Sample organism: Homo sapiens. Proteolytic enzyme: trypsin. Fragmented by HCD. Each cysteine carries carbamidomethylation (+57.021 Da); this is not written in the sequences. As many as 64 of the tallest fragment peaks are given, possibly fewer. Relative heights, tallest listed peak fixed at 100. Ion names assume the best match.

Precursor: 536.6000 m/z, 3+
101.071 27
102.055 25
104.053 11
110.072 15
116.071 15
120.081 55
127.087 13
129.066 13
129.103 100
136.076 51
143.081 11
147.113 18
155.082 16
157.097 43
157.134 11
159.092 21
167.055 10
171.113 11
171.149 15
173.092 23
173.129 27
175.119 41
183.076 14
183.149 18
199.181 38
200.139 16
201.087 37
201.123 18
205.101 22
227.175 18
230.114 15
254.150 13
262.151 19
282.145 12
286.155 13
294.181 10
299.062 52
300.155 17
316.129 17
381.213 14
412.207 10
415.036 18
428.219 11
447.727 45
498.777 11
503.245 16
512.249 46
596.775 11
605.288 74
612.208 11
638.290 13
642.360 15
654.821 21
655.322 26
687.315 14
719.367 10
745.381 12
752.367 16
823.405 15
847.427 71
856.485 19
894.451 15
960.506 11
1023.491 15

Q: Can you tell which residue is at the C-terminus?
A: R, arginine.

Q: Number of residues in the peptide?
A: A total of 14 residues.

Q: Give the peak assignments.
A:
101.071  Imm-Q
102.055  a1
104.053  Imm-M
159.092  Imm-W
173.092  a2
175.119  y1
183.076  b2-H2O
201.087  b2
230.114  internal AAS
282.145  b3-H2O
300.155  b3
381.213  b4-H2O
412.207  y7²⁺
447.727  y8²⁺
503.245  y9-H2O²⁺
512.249  y9²⁺
596.775  y10-NH3²⁺
605.288  y10²⁺
654.821  y11²⁺
655.322  y11²⁺ isotope
752.367  y6
823.405  y7
894.451  y8
1023.491  y9

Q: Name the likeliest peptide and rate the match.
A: EAVVWEAASM[Oxidation]SQKR (99%)

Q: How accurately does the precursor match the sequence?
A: The error is +0.5 ppm, given a calculated m/z of 536.5997.

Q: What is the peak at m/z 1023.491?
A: m/z 1023.491 is labelled y9, which refers to the last 9 residues (EAASMSQKR), charge 1+.

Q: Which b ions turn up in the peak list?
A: b2 and b3.